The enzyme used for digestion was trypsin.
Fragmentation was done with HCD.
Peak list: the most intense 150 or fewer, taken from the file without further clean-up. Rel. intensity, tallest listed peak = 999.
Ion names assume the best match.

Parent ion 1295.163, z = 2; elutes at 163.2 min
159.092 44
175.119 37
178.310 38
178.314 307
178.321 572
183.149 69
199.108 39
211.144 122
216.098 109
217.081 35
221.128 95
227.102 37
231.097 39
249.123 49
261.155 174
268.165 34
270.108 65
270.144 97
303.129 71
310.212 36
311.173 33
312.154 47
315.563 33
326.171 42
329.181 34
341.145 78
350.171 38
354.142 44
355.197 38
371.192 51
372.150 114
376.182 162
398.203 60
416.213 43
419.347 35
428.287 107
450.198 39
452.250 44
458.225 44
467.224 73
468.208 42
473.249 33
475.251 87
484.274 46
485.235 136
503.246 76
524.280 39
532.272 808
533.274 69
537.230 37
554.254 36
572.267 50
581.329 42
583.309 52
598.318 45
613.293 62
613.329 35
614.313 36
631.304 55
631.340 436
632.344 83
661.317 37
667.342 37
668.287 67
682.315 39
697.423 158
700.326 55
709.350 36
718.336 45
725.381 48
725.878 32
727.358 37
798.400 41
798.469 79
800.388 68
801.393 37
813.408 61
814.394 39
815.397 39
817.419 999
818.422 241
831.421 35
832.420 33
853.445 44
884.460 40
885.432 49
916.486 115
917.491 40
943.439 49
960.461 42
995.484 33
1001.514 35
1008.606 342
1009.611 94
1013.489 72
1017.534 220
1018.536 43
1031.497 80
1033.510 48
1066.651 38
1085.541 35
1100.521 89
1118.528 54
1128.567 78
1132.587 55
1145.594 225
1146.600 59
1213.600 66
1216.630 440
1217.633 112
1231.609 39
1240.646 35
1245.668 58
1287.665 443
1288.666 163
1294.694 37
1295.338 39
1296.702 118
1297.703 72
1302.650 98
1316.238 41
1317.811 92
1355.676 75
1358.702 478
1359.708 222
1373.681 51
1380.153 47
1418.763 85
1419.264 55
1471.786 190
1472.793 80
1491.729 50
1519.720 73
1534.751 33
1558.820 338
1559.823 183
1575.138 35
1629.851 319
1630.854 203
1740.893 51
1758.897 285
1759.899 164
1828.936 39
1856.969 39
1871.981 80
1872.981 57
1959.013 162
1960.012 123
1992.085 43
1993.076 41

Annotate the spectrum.
imm(W) 159.092 | b2 216.098 | y2 261.155 | b3 303.129 | internal SLQ-H2O 311.173 | internal SLQ 329.181 | internal VGVD 371.192 | b4-H2O 372.150 | y3 376.182 | internal QSSL 416.213 | y4-NH3 458.225 | y4 475.251 | b5-H2O 485.235 | b5 503.246 | y5 532.272 | y5 isotope 533.274 | b6-H2O 613.293 | y6-H2O 613.329 | y6-NH3 614.313 | b6 631.304 | y6 631.340 | y6 isotope 632.344 | b7-H2O 700.326 | b7 718.336 | y7-NH3 800.388 | y7-NH3 isotope 801.393 | b8-H2O 813.408 | b8-NH3 814.394 | b8-NH3 isotope 815.397 | y7 817.419 | y7 isotope 818.422 | b8 831.421 | b8 isotope 832.420 | y8 916.486 | y8 isotope 917.491 | b9-NH3 943.439 | b9 960.461 | b10-H2O 1013.489 | y9 1017.534 | y9 isotope 1018.536 | b10 1031.497 | b11-H2O 1100.521 | b11 1118.528 | y10-NH3 1128.567 | y10 1145.594 | y10 isotope 1146.600 | b12-H2O 1213.600 | y11 1216.630 | y11 isotope 1217.633 | b12 1231.609 | y12 1287.665 | y12 isotope 1288.666 | b13 1302.650 | b14-H2O 1355.676 | y13 1358.702 | y13 isotope 1359.708 | b14 1373.681 | y14 1471.786 | y14 isotope 1472.793 | y15 1558.820 | y15 isotope 1559.823 | y16 1629.851 | y16 isotope 1630.854 | y17-H2O 1740.893 | y17 1758.897 | y17 isotope 1759.899 | y18 1871.981 | y18 isotope 1872.981

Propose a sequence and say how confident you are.
SQSSLQSLEASLAAAQTVWVGVDNK
Confidence: 0.98

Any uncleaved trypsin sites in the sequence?
No site was missed.

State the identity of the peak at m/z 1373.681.
At m/z 1373.681: b14, corresponding to the first 14 residues (SQSSLQSLEASLAA), charge 1+.